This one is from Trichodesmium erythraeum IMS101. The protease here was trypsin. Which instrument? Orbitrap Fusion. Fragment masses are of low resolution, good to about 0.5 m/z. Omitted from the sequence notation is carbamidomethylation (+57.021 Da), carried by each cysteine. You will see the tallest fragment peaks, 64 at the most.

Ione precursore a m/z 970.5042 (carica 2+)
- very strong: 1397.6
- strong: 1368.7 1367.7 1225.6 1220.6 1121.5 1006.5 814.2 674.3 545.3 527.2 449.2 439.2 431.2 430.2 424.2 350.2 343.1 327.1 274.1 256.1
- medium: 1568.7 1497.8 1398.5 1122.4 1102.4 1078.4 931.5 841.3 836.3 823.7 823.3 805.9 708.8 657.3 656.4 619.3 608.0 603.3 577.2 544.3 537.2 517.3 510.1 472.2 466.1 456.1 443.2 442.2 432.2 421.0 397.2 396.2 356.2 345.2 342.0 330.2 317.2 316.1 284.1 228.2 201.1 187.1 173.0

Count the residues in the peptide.
Peptide length = 18 residues.

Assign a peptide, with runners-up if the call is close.
EGSVSIFVDSFVQDLGIK
Chance of being right: 0.99

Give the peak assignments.
256.1: b3-H2O
1220.6: y11
545.3: y5
430.2: y4
274.1: b3
1121.5: y10
1367.7: y12
1006.5: y9
317.2: y3
656.4: y6-NH3
442.2: b5-H2O
345.2: a4
1122.4: y10 M+1
187.1: b2

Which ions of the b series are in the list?
b2 and b3.

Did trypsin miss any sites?
No site was missed.

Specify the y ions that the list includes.
y3, y4, y5, y9, y10, y11 and y12.